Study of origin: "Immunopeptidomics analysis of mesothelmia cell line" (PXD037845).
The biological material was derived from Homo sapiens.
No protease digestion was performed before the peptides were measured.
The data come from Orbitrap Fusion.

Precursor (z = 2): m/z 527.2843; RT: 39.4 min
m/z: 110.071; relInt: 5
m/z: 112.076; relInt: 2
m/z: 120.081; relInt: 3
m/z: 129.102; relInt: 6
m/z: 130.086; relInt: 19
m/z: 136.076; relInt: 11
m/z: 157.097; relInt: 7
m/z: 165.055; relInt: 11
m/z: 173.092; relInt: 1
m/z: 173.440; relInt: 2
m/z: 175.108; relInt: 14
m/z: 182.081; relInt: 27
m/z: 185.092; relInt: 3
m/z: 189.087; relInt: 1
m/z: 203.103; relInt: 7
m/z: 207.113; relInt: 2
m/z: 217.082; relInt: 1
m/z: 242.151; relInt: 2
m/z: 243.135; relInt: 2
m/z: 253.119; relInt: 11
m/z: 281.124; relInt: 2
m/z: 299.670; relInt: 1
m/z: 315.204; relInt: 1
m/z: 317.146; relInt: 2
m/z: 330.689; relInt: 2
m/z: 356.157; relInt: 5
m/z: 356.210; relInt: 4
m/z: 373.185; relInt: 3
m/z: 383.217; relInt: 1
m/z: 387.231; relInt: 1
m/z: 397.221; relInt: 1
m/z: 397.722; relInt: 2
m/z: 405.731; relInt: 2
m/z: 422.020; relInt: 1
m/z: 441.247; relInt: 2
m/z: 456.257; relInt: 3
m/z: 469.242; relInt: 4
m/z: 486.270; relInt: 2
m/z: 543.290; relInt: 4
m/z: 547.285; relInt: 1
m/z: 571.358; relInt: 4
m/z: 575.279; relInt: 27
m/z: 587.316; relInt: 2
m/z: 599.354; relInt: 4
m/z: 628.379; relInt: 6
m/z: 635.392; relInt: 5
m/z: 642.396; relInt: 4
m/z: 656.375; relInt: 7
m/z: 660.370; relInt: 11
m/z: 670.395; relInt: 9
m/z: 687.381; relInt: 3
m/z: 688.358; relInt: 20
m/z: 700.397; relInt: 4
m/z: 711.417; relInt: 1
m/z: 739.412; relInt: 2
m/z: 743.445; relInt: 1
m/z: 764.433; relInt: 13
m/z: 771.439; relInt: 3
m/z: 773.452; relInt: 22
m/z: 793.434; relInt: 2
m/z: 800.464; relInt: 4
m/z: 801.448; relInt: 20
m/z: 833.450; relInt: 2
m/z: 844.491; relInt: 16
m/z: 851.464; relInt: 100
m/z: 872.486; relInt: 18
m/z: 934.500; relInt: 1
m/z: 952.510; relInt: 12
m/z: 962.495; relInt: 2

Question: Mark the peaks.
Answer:
182.081,y1 +Y
253.119,y2 +A
635.392,y5 +RII
764.433,y6 +E
851.464,y7 +S
952.510,y8 +T
203.103,b2 +TT
575.279,b5 +SER
688.358,b6 +I
801.448,b7 +I
872.486,b8 +A
833.450,y7-18
934.500,y8-18
185.092,b2-18
175.108,a2
547.285,a5
660.370,a6
773.452,a7
844.491,a8
189.087,int(TS)
217.082,int(SE)
373.185,int(SER)
486.270,int(SERI)
136.076,imm(Y)

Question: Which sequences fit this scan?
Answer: TTSERIIAY, 0.99

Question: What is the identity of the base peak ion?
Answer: m/z 851.464 = y7; the last 7 residues (SERIIAY), charge 1+.

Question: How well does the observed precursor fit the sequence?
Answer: Against the calculated m/z of 527.2824, the error is +3.6 ppm.